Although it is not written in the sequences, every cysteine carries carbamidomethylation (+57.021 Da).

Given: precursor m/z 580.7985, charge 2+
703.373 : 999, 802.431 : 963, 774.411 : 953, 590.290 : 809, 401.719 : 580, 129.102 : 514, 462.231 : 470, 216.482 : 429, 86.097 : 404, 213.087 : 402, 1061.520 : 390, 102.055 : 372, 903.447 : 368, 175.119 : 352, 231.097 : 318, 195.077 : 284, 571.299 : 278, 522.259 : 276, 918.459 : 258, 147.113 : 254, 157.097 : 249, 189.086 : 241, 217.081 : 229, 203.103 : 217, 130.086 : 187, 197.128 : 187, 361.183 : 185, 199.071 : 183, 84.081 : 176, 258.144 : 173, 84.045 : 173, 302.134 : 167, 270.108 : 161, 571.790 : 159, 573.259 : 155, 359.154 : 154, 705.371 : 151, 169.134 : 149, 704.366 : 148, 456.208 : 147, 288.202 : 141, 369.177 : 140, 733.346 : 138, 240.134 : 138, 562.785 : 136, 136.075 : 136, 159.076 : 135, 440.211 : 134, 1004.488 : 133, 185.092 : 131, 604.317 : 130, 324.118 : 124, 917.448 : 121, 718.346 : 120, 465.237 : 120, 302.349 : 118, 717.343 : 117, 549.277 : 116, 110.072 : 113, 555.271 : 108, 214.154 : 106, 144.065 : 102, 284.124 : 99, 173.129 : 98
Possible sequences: {"VGTEALQTGER": 0.99}
PTMs: none
Precursor error: -0.7 ppm
Matched intensity: 55%
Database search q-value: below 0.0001
Taxon: Giardia duodenalis
Residues whose order the peaks leave open: G9-E10
Ion assignments:
m/z 175.119: y1
m/z 361.183: y3
m/z 462.231: y4
m/z 590.290: y5
m/z 703.373: y6
m/z 774.411: y7
m/z 903.447: y8
m/z 1061.520: y10
m/z 157.097: b2
m/z 258.144: b3
m/z 573.259: y5-17
m/z 522.259: y10-18^2
m/z 240.134: b3-18
m/z 369.177: b4-18
m/z 440.211: b5-18
m/z 129.102: a2
m/z 571.790: parent-18^2
m/z 159.076: int GT
m/z 203.103: int TE-28
m/z 213.087: int TE-18
m/z 231.097: int TE
m/z 284.124: int TEA-18
m/z 302.134: int TEA
m/z 359.154: int GTEA
m/z 84.045: Imm-E-18
m/z 86.097: Imm-L/I
m/z 102.055: Imm-E

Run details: Sample organism: Giardia duodenalis assemblage B. The digesting enzyme was trypsin. Instrument: Q Exactive HF, HCD.